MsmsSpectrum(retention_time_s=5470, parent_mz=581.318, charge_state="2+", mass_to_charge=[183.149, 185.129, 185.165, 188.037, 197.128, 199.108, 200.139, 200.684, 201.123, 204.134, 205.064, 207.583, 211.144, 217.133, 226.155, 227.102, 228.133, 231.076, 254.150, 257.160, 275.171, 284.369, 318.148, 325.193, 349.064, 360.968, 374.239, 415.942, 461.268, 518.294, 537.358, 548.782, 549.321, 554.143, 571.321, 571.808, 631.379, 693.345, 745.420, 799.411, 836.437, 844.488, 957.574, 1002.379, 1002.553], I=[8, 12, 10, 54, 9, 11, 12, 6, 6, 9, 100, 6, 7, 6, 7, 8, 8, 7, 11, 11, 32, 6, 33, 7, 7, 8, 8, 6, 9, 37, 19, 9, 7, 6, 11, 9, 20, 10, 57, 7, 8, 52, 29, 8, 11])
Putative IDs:
1. GM[Oxidation]IVNIGSVAGK, 0.99
Molecular formula: C49H88N14O16S
Share of listed intensity explained: 60%
Cleavages seen: 9 of 11
Protein match: Oxidoreductase, short-chain dehydrogenase/reductase family (CT2085, Q8KAS0)
Residues whose order the peaks leave open: G1-M2, G11-K12
Marked peaks:
204.134 y2
275.171 y3
374.239 y4
461.268 y5
518.294 y6
631.379 y7
745.420 y8
844.488 y9
957.574 y10
205.064 b2
318.148 b3
257.160 y3-H2O
254.150 b3-CH4SO
549.321 p-CH4SO(2+)
200.139 internal NI-CO
228.133 internal NI

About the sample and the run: organism=Chlorobaculum tepidum TLS. Conditions of this sample: material: whole cell lysate; time: 40 hours post incubation. Digestion protease: trypsin. The fragments were produced by HCD.